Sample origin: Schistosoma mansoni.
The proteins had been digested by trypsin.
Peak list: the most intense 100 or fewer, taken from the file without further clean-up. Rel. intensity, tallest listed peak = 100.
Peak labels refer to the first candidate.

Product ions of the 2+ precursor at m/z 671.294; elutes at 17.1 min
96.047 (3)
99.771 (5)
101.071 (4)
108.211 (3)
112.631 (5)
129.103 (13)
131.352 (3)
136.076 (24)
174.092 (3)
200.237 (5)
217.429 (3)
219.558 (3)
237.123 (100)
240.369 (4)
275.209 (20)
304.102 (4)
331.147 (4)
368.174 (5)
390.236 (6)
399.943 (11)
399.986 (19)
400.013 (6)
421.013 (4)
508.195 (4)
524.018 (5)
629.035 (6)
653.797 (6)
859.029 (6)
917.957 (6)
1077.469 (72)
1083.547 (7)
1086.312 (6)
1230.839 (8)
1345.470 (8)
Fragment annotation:
y2	275.209
y3	390.236
y9	1077.469
y1-18	129.103
a2	237.123
Imm-Y	136.076
Putative IDs: {"TYDDDENVDKK": "90%"}
Chemical formula: C55H84N14O25
Backbone bonds with an ion: 3 of 10
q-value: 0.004
Protein match: BCL domain-containing protein (A0A5K4EZG3)
Taxon: Schistosoma mansoni
Precursor neutral mass: 1340.573 Da
Order taken from the database: T1-Y2, D3-V8